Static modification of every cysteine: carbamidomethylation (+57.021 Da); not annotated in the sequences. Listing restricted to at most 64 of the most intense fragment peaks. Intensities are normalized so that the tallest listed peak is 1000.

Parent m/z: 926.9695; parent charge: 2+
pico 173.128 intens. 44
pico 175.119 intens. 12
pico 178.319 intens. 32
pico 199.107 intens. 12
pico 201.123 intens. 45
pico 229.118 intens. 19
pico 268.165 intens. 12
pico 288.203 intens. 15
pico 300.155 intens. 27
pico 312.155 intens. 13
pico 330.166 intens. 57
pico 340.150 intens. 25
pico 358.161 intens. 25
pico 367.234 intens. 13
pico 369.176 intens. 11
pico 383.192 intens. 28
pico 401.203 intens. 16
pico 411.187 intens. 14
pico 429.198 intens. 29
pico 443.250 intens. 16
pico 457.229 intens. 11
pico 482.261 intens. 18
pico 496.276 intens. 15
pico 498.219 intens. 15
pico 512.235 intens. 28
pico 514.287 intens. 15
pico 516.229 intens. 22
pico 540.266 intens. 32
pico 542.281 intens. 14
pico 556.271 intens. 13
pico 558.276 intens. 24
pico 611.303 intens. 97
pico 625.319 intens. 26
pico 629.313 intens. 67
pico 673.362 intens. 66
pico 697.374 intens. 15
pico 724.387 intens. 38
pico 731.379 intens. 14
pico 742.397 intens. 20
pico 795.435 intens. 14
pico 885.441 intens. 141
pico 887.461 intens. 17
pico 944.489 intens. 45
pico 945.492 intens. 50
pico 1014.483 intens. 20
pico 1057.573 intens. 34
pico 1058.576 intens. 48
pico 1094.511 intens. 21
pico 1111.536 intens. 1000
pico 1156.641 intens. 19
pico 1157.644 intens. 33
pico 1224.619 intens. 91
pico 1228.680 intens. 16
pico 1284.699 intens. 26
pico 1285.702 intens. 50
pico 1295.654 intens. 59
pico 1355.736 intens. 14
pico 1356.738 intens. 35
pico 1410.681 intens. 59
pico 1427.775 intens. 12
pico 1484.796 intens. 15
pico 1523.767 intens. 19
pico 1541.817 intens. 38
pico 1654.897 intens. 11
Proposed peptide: TVELDALPEPDQQELR, probability 0.99
Formula: C79H129N21O30
Precursor mass error: +1.6 ppm
Share of listed intensity explained: 73%
Bond coverage: 11 of 15
Labelled peaks:
pico 173.128 intens. 44 a_2
pico 175.119 intens. 12 y_1
pico 178.319 intens. 32 ?
pico 199.107 intens. 12 ?
pico 201.123 intens. 45 b_2
pico 229.118 intens. 19 internal-VE
pico 268.165 intens. 12 ?
pico 288.203 intens. 15 y_2
pico 300.155 intens. 27 internal-LDA
pico 312.155 intens. 13 b_3-H2O
pico 330.166 intens. 57 b_3
pico 340.150 intens. 25 internal-ELD-H2O
pico 358.161 intens. 25 internal-ELD
pico 367.234 intens. 13 ?
pico 369.176 intens. 11 ?
pico 383.192 intens. 28 ?
pico 401.203 intens. 16 ?
pico 411.187 intens. 14 ?
pico 429.198 intens. 29 internal-ELDA
pico 443.250 intens. 16 b_4
pico 457.229 intens. 11 internal-VELD
pico 482.261 intens. 18 ?
pico 496.276 intens. 15 ?
pico 498.219 intens. 15 ?
pico 512.235 intens. 28 ?
pico 514.287 intens. 15 ?
pico 516.229 intens. 22 ?
pico 540.266 intens. 32 b_5-H2O
pico 542.281 intens. 14 ?
pico 556.271 intens. 13 y_9^2
pico 558.276 intens. 24 b_5
pico 611.303 intens. 97 b_6-H2O
pico 625.319 intens. 26 ?
pico 629.313 intens. 67 b_6
pico 673.362 intens. 66 y_5
pico 697.374 intens. 15 ?
pico 724.387 intens. 38 b_7-H2O
pico 731.379 intens. 14 ?
pico 742.397 intens. 20 b_7
pico 795.435 intens. 14 ?
pico 885.441 intens. 141 y_7
pico 887.461 intens. 17 ?
pico 944.489 intens. 45 ?
pico 945.492 intens. 50 ?
pico 1014.483 intens. 20 y_8
pico 1057.573 intens. 34 ?
pico 1058.576 intens. 48 ?
pico 1094.511 intens. 21 y_9-NH3
pico 1111.536 intens. 1000 y_9
pico 1156.641 intens. 19 ?
pico 1157.644 intens. 33 ?
pico 1224.619 intens. 91 y_10
pico 1228.680 intens. 16 ?
pico 1284.699 intens. 26 ?
pico 1285.702 intens. 50 ?
pico 1295.654 intens. 59 y_11
pico 1355.736 intens. 14 ?
pico 1356.738 intens. 35 ?
pico 1410.681 intens. 59 y_12
pico 1427.775 intens. 12 ?
pico 1484.796 intens. 15 ?
pico 1523.767 intens. 19 y_13
pico 1541.817 intens. 38 ?
pico 1654.897 intens. 11 ?
Probably mixed in: TPIGGAAGAVIGGVGGSAIGGGR [z=2] - 199.107 is b_2, 731.379 is y_9, 795.435 is b_10, 944.489 is y_12, 1057.573 is y_13, 1156.641 is y_14, 1284.699 is y_16, 1355.736 is y_17

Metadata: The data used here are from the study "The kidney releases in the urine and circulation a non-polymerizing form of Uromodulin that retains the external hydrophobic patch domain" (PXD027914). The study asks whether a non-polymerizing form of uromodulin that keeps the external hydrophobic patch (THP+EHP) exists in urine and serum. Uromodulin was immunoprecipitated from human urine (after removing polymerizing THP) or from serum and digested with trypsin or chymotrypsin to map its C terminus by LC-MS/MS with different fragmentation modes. The sample: organism: Homo sapiens; method: Orbitrap Fusion Lumos, trypsin digest, EThcD. Digestion was done with trypsin. The spectra were recorded with HCD fragmentation.